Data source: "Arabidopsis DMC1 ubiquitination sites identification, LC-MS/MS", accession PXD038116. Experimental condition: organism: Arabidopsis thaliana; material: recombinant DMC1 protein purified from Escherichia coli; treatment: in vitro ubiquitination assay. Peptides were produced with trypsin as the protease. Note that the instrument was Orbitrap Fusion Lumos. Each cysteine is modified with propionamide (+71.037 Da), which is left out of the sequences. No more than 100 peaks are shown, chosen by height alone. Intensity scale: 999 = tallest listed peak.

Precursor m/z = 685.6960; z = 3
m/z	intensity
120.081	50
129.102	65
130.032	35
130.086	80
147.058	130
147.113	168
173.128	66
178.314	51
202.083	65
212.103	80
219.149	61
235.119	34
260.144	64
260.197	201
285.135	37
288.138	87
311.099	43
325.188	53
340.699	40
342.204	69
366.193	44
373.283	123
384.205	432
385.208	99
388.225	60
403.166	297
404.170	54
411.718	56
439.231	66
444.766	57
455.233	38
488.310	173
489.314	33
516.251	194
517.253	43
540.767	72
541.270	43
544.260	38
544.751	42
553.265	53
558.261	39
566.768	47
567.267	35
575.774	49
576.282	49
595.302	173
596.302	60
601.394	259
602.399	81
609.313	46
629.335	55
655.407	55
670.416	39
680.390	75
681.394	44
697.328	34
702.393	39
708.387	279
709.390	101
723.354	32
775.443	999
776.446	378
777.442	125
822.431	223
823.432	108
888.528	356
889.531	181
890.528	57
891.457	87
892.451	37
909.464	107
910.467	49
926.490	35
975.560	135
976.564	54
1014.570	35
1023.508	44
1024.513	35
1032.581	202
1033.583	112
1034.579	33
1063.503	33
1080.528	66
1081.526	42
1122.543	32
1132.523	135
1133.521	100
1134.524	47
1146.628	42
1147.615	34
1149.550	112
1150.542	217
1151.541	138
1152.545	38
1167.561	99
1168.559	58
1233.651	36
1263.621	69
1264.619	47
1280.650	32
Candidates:
1) VFHPNINSNGSICLDILK: very high
Modified residues: only the fixed ones | Molecular formula: C91H147N25O27S | Calculated mass: 2054.0619 Da | Precursor mass error: +2.1 ppm | Matched intensity: 85% | Backbone bonds with an ion: 14 of 17 | Measured neutral mass: 2054.066 Da | Order taken from the database: V1-H3, P4-N5
Labelled peaks: 775.443 [y6+], 384.205 [b3+], 776.446 [y6+ isotope], 888.528 [y7+], 403.166 [int. CLD], 708.387 [b6+], 601.394 [y5+], 822.431 [b7+], 1150.542 [b11-NH3+], 1032.581 [y9+], 260.197 [y2+], 516.251 [int. ICLD], 889.531 [y7+ isotope], 488.310 [y4+], 595.302 [b5+], 147.113 [y1+], 1151.541 [b11-NH3+ isotope], 975.560 [y8+], 373.283 [y3+], 1149.550 [b11-H2O+], 1033.583 [y9+ isotope], 823.432 [b7+ isotope], 909.464 [b8+], 709.390 [b6+ isotope], 385.208 [b3+ isotope], 1167.561 [b11+], 288.138 [int. IC], 891.457 [b8-H2O+], 602.399 [y5+ isotope], 212.103 [int. PN], 130.086 [y1-NH3+], 680.390 [a6+], 540.767 [b10++], 1263.621 [b12-NH3+], 342.204 [int. LDI], 439.231 [int. PNIN], 1080.528 [b10+], 129.102 [y1-H2O+], 202.083 [int. NS], 260.144 [int. IC-CO], 219.149 [a2+], 388.225 [y6++], 596.302 [b5+ isotope], 1168.559 [b11+ isotope], 444.766 [y7++], 890.528 [y7+ 2nd isotope], 411.718 [b7++], 976.564 [y8+ isotope], 404.170 [int. CLD isotope], 325.188 [int. PNI], 120.081 [F immonium], 575.774 [b11-NH3++], 910.467 [b8+ isotope], 1264.619 [b12-NH3+ isotope], 366.193 [b3-H2O+], 681.394 [a6+ isotope], 1023.508 [b9+], 541.270 [b10++ isotope], 517.253 [int. ICLD isotope], 1081.526 [b10+ isotope], 1146.628 [y10+], 1152.545 [b11-NH3+ 2nd isotope], 455.233 [b8++], 285.135 [int. FH], 1233.651 [y11+], 1014.570 [y9-H2O+], 1024.513 [b9+ isotope], 235.119 [int. HP], 1034.579 [y9+ 2nd isotope], 489.314 [y4+ isotope], 1063.503 [b10-NH3+], 1280.650 [b12+]